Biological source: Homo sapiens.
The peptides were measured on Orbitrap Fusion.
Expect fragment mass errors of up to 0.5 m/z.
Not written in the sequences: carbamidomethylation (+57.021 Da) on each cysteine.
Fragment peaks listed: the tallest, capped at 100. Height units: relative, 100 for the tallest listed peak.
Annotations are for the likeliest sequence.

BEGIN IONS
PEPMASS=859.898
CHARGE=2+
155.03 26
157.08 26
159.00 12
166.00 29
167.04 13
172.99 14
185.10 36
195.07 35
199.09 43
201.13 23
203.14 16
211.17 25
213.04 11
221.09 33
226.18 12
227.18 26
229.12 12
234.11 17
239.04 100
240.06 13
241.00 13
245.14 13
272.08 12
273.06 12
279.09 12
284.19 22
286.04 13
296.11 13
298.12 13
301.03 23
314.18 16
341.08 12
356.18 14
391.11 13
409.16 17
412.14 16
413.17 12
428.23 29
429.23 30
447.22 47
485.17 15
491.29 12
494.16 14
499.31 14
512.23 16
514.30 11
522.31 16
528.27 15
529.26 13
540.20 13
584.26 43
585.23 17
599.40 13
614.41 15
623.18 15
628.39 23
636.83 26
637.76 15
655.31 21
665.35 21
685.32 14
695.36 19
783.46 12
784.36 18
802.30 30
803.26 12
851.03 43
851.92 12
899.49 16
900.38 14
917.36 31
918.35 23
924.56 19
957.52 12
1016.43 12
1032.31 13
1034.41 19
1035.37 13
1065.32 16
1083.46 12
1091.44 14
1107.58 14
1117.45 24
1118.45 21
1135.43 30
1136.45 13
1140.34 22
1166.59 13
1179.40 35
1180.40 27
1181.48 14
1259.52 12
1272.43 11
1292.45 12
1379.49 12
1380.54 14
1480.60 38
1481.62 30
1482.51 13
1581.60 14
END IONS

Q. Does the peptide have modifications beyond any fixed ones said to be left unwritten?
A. Yes, report a heavy SILAC label on K14.

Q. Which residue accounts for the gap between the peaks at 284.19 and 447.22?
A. The observed gap, 163.03, agrees with the residue mass of tyrosine (Y), 163.06.

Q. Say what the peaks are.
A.
- y1, 155.03
- b2-H2O, 221.09
- b2, 239.04
- y2, 284.19
- b4-H2O, 409.16
- y3, 447.22
- a5, 512.23
- b5, 540.20
- y4, 584.26
- y4+i, 585.23
- y5, 655.31
- y6-H2O or b7-H2O, 784.36
- y6 or b7, 802.30
- p-H2O²⁺, 851.03
- y7, 917.36
- y7+i, 918.35
- y8, 1032.31
- b10-H2O, 1117.45
- b10-H2O+i, 1118.45
- b10, 1135.43
- b10+i, 1136.45
- y9, 1179.40
- y9+i, 1180.40
- b11, 1272.43
- y10, 1292.45
- y11, 1379.49
- y12, 1480.60
- y12+i, 1481.62
- y13, 1581.60

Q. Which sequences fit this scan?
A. HTTSIFDDFAHYEK[+8.0142] (prob. 0.99)

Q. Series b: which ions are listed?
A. b2, b5, b10 and b11.

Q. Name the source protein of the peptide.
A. YTH domain-containing family protein 1 (YTHDF1, Q9BYJ9), residues 528 to 541; number of other genes with the same peptide: 1.

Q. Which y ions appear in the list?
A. y1, y2, y3, y4, y5, y7, y8, y9, y10, y11, y12 and y13.